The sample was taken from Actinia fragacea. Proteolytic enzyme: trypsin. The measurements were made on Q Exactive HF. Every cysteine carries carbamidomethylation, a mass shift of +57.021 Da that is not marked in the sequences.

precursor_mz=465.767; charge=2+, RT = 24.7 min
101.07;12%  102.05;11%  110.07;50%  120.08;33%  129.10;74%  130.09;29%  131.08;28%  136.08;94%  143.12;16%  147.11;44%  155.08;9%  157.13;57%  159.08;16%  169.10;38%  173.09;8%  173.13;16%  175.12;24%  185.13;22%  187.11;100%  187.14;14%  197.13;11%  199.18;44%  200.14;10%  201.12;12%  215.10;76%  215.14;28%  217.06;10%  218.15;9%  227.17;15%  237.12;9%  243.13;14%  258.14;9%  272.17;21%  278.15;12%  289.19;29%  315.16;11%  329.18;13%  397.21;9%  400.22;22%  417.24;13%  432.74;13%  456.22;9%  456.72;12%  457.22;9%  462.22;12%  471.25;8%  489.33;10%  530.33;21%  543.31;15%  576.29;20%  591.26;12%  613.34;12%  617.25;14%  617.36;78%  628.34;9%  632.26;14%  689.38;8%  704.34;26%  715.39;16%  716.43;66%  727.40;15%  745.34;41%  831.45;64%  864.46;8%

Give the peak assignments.
y(1) +K (147.11); y(2) +A (218.15); y(3) +A (289.19); y(4) +Q (417.24); y(5) +L (530.33); y(6) +S (617.36); y(7) +V (716.43); y(8) +D (831.45); b(2) +VD (215.10); y(1)-H2O (129.10); y(1)-NH3 (130.09); y(2)-H2O (200.14); y(2)-NH3 (201.12); y(4)-NH3 (400.22); a(2) (187.11); int SLQ (329.18); imm(Q) (101.07)

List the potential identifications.
VDVSLQAAK - very high, 99%

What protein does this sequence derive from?
Pyruvate dehydrogenase E1 component subunit beta (LOC116303270, A0A6P8IP33, Actinia tenebrosa), residues 251 to 259; the same sequence is also encoded elsewhere (other genes: 1).

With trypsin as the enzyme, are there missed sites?
None present.